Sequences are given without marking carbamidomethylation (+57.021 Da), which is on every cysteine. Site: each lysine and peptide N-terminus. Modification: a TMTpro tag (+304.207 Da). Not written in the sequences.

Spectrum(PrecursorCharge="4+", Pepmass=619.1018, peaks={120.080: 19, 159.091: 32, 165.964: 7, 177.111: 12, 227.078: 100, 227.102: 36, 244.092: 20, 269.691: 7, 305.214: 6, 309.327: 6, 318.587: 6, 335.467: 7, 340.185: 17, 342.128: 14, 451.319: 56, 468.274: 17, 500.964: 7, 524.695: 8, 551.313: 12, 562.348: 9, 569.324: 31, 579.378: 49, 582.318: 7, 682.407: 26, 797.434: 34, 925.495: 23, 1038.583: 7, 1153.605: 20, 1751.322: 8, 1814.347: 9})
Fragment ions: immonium F = 120.080; int PE = 227.102; int DQ = 244.092; cleaved tag = 305.214; int PEI = 340.185; int DPE = 342.128; y1 = 451.319; b1 = 468.274; b2-H2O = 551.313; y2-NH3 = 562.348; b2 = 569.324; y2 = 579.378; b3 = 682.407; b4 = 797.434; b5 = 925.495; b6 = 1038.583; b7 = 1153.605
Match: YTIDQIDPEIFAAIQK (near certain)
Formula: C102[13C]14H183N21[15N]4O33
Monoisotopic mass: 2472.3761 Da
Precursor error: +0.8 ppm
Share of listed intensity explained: 65%
Bonds covered: 9 of 15
Precursor neutral mass: 2472.378 Da
Order not shown by the fragments: P8-I14

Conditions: Enzyme: trypsin. The data come from Orbitrap Exploris 480. Where isotope peaks gave a fragment's charge, it was converted to its singly charged m/z.